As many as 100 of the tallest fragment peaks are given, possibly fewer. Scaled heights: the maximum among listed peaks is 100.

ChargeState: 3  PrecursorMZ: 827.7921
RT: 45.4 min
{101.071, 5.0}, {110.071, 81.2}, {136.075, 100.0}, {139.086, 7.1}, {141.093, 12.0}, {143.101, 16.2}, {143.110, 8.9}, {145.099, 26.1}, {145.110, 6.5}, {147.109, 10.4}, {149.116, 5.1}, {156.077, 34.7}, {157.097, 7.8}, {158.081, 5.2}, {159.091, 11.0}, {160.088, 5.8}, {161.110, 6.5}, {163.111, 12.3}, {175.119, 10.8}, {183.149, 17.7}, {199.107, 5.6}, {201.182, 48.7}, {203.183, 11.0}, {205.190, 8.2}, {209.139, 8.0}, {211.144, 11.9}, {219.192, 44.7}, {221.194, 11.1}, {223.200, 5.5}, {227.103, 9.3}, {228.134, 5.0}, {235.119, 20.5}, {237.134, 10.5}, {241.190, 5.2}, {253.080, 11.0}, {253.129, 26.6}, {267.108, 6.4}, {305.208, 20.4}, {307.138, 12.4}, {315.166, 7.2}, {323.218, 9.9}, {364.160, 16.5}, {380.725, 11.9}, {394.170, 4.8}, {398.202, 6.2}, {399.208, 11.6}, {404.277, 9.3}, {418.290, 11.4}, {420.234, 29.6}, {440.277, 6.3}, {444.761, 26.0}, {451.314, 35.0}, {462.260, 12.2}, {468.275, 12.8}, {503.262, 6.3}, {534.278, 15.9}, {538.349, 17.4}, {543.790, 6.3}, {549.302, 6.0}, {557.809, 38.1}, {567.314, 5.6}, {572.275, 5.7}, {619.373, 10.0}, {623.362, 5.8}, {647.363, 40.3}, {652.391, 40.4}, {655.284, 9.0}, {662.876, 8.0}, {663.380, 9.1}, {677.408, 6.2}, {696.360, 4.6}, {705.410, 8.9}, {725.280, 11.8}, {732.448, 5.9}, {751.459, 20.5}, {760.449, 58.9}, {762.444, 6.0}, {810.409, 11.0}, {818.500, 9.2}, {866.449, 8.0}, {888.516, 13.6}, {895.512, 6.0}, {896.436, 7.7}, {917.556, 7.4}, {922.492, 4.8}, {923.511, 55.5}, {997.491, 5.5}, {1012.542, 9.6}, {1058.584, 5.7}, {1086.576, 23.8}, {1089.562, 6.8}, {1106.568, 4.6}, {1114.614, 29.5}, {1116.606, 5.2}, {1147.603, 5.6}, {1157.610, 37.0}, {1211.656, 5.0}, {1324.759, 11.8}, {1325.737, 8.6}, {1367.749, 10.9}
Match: (+304.21)-DNLLYYAPLPEHVNSK(+304.21)
Probability: 0.99
Modifications: an iTRAQ 8-plex tag on the N-terminus and an iTRAQ 8-plex tag on K16
Formula: C100[13C]14H177N27[15N]2O32
Calculated monoisotopic mass: 2480.3525 Da
Precursor error: +0.8 ppm
Share of listed intensity explained: 54%
Bond coverage: 13 of 15
Species: Penaeus vannamei
Neutral mass: 2480.354 Da
Fragment matches: 110.071 -> Imm-H | 136.075 -> Imm-Y | 183.149 -> internal-PL-CO | 199.107 -> internal-PE-CO | 209.139 -> internal-HV-CO | 211.144 -> internal-PL | 227.103 -> internal-PE | 228.134 -> internal-NL | 237.134 -> internal-HV | 267.108 -> internal-EH | 364.160 -> internal-PEH | 420.234 -> b1 | 444.761 -> y5^2 | 451.314 -> y1 | 534.278 -> b2 | 538.349 -> y2 | 549.302 -> y7-NH3^2 | 557.809 -> y7^2 | 619.373 -> a3 | 647.363 -> b3 | 652.391 -> y3 | 662.876 -> y9^2 | 663.380 -> y9^2 M+1 | 732.448 -> a4 | 751.459 -> y4 | 760.449 -> b4 | 888.516 -> y5 | 895.512 -> a5 | 923.511 -> b5 | 1058.584 -> a6 | 1086.576 -> b6 | 1114.614 -> y7 | 1157.610 -> b7 | 1324.759 -> y9 | 1367.749 -> b9

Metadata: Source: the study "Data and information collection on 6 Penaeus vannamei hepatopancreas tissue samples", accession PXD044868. This one is from Penaeus vannamei. The sample: material: hepatopancreas; treatment: white spot syndrome virus infection; time: 12 h post infection. The peptides result from digestion with trypsin. The mass spectrometer used for acquisition was Q Exactive HF.